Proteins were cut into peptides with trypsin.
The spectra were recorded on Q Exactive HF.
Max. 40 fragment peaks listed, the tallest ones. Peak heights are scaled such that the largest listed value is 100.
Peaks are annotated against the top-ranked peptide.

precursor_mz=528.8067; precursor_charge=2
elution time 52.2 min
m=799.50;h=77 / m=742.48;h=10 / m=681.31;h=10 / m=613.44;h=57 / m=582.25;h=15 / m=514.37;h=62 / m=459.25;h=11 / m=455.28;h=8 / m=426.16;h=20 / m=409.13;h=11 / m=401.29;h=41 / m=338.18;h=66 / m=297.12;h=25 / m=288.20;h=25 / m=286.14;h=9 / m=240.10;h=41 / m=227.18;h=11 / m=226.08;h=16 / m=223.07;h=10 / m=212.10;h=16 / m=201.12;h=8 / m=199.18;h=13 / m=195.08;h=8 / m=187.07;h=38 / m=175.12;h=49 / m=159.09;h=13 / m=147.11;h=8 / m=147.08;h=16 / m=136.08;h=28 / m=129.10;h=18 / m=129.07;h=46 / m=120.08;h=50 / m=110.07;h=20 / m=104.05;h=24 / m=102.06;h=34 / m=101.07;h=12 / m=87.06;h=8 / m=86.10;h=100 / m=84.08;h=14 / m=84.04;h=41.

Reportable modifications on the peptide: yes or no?
No.

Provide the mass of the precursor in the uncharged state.
Taking the proton mass 1.00728 off the m/z and then multiplying by 2 gives 1055.599 Da.

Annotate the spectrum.
175.12 (y1 +R), 288.20 (y2 +L), 401.29 (y3 +L), 514.37 (y4 +L), 613.44 (y5 +V), 742.48 (y6 +E), 799.50 (y7 +G), 455.28 (y8-H2O 2+), 240.10 (b2-H2O), 297.12 (b3-H2O), 426.16 (b4-H2O), 102.06 (a1), 187.07 (int(GE)), 199.18 (int(LL-CO)), 227.18 (int(LL)), 286.14 (int(GEV)), 84.04 (immonium E-H2O), 86.10 (immonium L/I), 101.07 (immonium Q)

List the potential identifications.
- EQGEVLLLR (confidence 0.99)